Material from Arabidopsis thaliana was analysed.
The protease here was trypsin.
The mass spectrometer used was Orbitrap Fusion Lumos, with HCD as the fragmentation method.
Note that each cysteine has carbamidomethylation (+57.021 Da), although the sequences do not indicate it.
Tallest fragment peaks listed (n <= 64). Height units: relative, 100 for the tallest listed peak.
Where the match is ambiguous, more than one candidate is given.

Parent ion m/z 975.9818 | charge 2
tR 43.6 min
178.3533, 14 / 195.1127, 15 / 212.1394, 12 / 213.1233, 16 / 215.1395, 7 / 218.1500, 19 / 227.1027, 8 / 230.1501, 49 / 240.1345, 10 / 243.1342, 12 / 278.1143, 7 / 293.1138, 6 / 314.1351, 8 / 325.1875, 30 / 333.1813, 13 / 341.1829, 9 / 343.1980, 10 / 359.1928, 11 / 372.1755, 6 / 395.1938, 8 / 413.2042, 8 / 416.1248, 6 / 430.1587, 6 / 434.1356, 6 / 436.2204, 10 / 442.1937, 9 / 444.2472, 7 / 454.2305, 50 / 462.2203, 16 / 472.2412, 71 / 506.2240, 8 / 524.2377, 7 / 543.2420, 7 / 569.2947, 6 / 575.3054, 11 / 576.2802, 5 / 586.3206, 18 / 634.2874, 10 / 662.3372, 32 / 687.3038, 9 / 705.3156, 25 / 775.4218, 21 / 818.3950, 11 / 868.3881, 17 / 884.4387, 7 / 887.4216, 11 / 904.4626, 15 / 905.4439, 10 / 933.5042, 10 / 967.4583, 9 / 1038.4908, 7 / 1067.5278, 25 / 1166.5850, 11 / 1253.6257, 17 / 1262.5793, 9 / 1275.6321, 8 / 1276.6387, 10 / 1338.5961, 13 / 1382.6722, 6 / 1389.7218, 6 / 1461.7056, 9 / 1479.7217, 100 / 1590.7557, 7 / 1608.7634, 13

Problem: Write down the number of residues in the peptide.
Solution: The peptide has 17 residues.

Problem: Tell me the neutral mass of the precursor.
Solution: Take the m/z, subtract 1.00728, multiply what remains by 2, and you get 1949.949 Da.

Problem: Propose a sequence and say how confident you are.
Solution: [Acetyl]-ATKEPESVYELSIEDAK
ID confidence: very high, 99%
Alternative assignments: none

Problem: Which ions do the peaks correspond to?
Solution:
ion	m/z
int(TK-H2O)	212.1394
int(EL-CO)	215.1395
y2	218.1500
int(EP)	227.1027
int(TK)	230.1501
int(EL)	243.1342
int(YE)	293.1138
int(PES)	314.1351
b3-H2O	325.1875
y3	333.1813
int(TKE-H2O)	341.1829
b3	343.1980
int(TKE)	359.1928
int(PESV)	413.2042
a4	444.2472
b4-H2O	454.2305
y4	462.2203
b4	472.2412
b5	569.2947
y5	575.3054
y6	662.3372
int(PESVYE)	705.3156
y7	775.4218
b8	884.4387
y8	904.4626
y9	1067.5278
y11	1253.6257
y12	1382.6722
y13-H2O	1461.7056
y13	1479.7217
y14-H2O	1590.7557
y14	1608.7634

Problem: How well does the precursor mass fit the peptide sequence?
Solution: The mass error is +1.1 ppm, as the calculated m/z is 975.9808.

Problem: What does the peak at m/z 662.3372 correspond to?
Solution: Ion: y6. m/z: 662.3372. Corresponds to the last 6 residues (SIEDAK), charge 1+.